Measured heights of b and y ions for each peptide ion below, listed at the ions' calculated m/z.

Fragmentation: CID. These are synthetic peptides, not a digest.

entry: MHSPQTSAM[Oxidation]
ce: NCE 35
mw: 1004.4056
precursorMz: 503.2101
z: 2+
#M/Z	height (%)	ion
840.367	100	b8+
166.053	69	y1+
581.250	37	b5+
425.170	37	y4+
682.298	36	b6+
237.090	30	y2+
769.330	29	b7+
324.122	29	y3+
453.191	17	b4+
269.107	16	b2+
227.099	14	b4++
650.281	13	y6+
420.687	12	b8++
356.139	12	b3+
737.313	9	y7+
385.169	4	b7++
437.690	3	y8++
553.229	3	y5+
874.372	1	y8+
291.129	1	b5++
//

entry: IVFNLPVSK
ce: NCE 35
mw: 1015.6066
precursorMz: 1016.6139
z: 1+
#M/Z	height (%)	ion
430.266	100	y4+
804.461	35	y7+
587.355	22	b5+
474.271	19	b4+
657.393	16	y6+
543.350	15	y5+
783.476	9	b7+
870.508	7	b8+
684.408	5	b6+
903.530	4	y8+
333.213	1	y3+
360.228	1	b3+
//

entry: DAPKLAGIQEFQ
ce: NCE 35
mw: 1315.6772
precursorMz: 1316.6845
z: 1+
#M/Z	height (%)	ion
1201.658	100	y11+
1130.620	70	y10+
1170.615	49	b11+
1023.547	20	b10+
905.473	12	y8+
766.446	9	b8+
1033.568	9	y9+
894.504	8	b9+
792.389	8	y7+
596.340	7	b6+
525.303	3	b5+
721.352	3	y6+
551.246	2	y4+
653.362	2	b7+
664.330	1	y5+
412.219	1	b4+
423.187	1	y3+
//

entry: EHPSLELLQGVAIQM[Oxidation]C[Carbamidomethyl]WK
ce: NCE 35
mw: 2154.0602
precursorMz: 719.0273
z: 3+
#M/Z	height (%)	ion
602.322	100	b11++
694.383	95	b13++
768.317	90	y5+
952.438	88	y7+
881.401	84	y6+
637.841	82	b12++
640.258	68	y4+
758.412	54	b14++
831.930	45	b15++
552.788	44	b10++
493.223	32	y3+
554.768	26	y9++
618.797	25	y10++
1108.528	23	y9+
441.204	18	y6++
476.723	18	y7++
1047.547	16	b9+
524.277	16	b9++
806.404	16	b7+
919.488	16	b8+
526.257	14	y8++
675.339	13	y11++
1203.637	11	b11+
384.662	11	y5++
460.248	10	b8++
333.192	9	y2+
1274.674	8	b12+
1104.568	8	b10+
1051.506	7	y8+
267.109	6	b2+
693.320	6	b6+
451.194	4	b4+
896.460	4	y15++
1236.586	3	y10+
731.881	3	y12++
852.944	2	y14++
564.278	2	b5+
796.402	2	y13++
403.706	2	b7++
1387.758	2	b13+
1013.516	1	y17++
282.642	1	b5++
364.162	1	b3+
347.164	1	b6++
1349.670	1	y11+
1662.852	1	b15+
226.100	1	b4++
247.115	1	y3++
//

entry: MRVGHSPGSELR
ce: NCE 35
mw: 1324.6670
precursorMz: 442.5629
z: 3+
#M/Z	height (%)	ion
329.680	100	y6++
288.149	93	b2+
288.203	93	y2+
334.668	81	b6++
658.352	59	y6+
668.330	34	b6+
373.196	28	y7++
519.743	25	b10++
519.770	25	y10++
291.152	25	b5++
581.298	25	b5+
561.299	24	y5+
504.278	6	y4+
175.119	5	y1+
745.384	5	y7+
576.285	5	b11++
417.246	4	y3+
383.195	3	b7++
411.706	3	b8++
387.217	2	b3+
444.239	1	b4+
455.222	1	b9++
597.821	1	y11++
470.236	1	y9++
822.404	1	b8+
281.153	1	y5++
252.642	1	y4++
222.623	1	b4++
765.382	1	b7+
194.112	1	b3++
209.126	1	y3++
1038.479	1	b10+
1038.533	1	y10+
144.578	1	b2++
144.605	1	y2++
882.443	1	y8+
//

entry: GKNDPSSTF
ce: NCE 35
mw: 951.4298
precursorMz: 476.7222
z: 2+
#M/Z	height (%)	ion
787.358	100	b8+
415.194	97	b4+
538.251	96	y5+
166.086	48	y1+
686.310	41	b7+
394.183	40	b8++
599.278	38	b6+
267.134	38	y2+
767.321	23	y7+
441.198	18	y4+
354.166	17	y3+
186.124	15	b2+
512.246	15	b5+
653.278	9	y6+
300.143	4	b6++
300.167	4	b3+
448.211	2	y8++
343.659	1	b7++
208.100	1	b4++
//

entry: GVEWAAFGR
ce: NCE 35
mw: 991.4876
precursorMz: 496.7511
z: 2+
#M/Z	height (%)	ion
450.246	100	y4+
707.362	87	y6+
521.283	81	y5+
543.256	69	b5+
418.706	68	y7++
379.209	68	y3+
614.293	46	b6+
232.140	39	y2+
836.405	36	y7+
472.219	35	b4+
761.362	29	b7+
286.140	17	b3+
157.097	14	b2+
818.383	7	b8+
175.119	3	y1+
468.240	2	y8++
354.185	1	y6++
261.145	1	y5++
//

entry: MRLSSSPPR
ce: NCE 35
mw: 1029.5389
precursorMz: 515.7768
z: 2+
#M/Z	height (%)	ion
743.405	100	y7+
662.329	67	b6+
630.321	49	y6+
369.224	29	y3+
288.149	25	b2+
288.152	25	b5++
543.289	21	y5+
856.435	16	b8+
456.257	15	y4+
175.119	11	y1+
450.257	10	y8++
272.148	9	y5++
272.172	9	y2+
488.265	8	b4+
575.297	7	b5+
401.233	4	b3+
759.382	3	b7+
380.195	2	b7++
428.721	2	b8++
372.206	1	y7++
899.506	1	y8+
331.668	1	b6++
//

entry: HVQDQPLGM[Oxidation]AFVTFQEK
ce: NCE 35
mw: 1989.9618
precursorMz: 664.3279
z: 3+
#M/Z	height (%)	ion
620.793	100	b11++
652.330	93	y5+
547.258	93	b10++
751.398	81	y6+
720.851	79	b13++
898.467	49	y7+
551.282	46	y4+
511.740	44	b9++
608.279	41	b5+
692.352	34	y12++
922.935	31	b16++
818.416	25	b7+
858.414	23	b15++
794.385	23	b14++
587.284	23	y10++
969.504	18	y8+
1093.510	17	b10+
875.437	15	b8+
438.222	13	b8++
1173.561	13	y10+
643.826	12	y11++
449.737	11	y7++
558.773	11	y9++
404.214	11	y3+
670.327	10	b12++
353.169	9	b6++
485.256	8	y8++
1022.472	6	b9+
276.145	6	y4++
276.155	6	y2+
1116.539	4	y9+
480.220	4	b4+
409.711	4	b7++
1240.578	3	b11+
756.382	2	y13++
877.925	2	y15++
376.203	2	y6++
365.193	2	b3+
705.331	1	b6+
813.895	1	y14++
927.459	1	y16++
237.135	1	b2+
326.669	1	y5++
1339.646	1	b12+
1383.698	1	y12+
1286.645	1	y11+
1587.762	1	b14+
//

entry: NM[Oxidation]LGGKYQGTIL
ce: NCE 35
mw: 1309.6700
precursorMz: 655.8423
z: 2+
#M/Z	height (%)	ion
590.295	100	b11++
936.515	58	y9+
1049.599	52	y10+
533.753	44	b10++
262.086	36	b2+
1066.499	34	b10+
525.303	30	y10++
908.429	27	b8+
375.170	27	b3+
245.186	20	y2+
617.308	18	b6+
879.493	16	y8+
432.191	12	b4+
598.821	12	y11++
780.371	11	b7+
531.314	9	y5+
489.213	7	b5+
403.255	6	y4+
965.451	5	b9+
694.377	5	y6+
822.472	4	y7+
346.234	3	y3+
483.229	2	b9++
1179.583	1	b11+
309.157	1	b6++
440.250	1	y8++
1196.634	1	y11+
//

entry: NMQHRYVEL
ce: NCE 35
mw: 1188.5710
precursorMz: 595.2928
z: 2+
#M/Z	height (%)	ion
529.745	100	b8++
465.224	40	b7++
816.436	21	y6+
415.690	19	b6++
929.441	15	b7+
679.377	13	y5+
944.495	12	y7+
667.309	8	b5+
830.373	6	b6+
538.271	6	y8++
472.751	5	y7++
511.208	5	b4+
374.149	5	b3+
246.091	3	b2+
334.158	3	b5++
261.145	3	y2+
408.722	2	y6++
523.276	1	y4+
340.192	1	y5++
1058.484	1	b8+
360.213	1	y3+
1075.535	1	y8+
256.108	1	b4++
//

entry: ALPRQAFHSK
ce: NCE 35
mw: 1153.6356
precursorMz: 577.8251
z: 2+
#M/Z	height (%)	ion
504.772	100	b9++
485.764	79	y8++
921.505	59	b8+
784.446	59	b7+
461.256	52	b8++
234.145	23	y2+
970.522	19	y8+
637.378	17	b6+
371.204	15	y3+
1008.537	11	b9+
542.307	10	y9++
518.272	10	y4+
438.282	6	b4+
566.341	5	b5+
717.368	4	y6+
185.128	3	b2+
873.469	2	y7+
589.309	2	y5+
282.181	1	b3+
392.727	1	b7++
359.188	1	y6++
295.158	1	y5++
319.193	1	b6++
//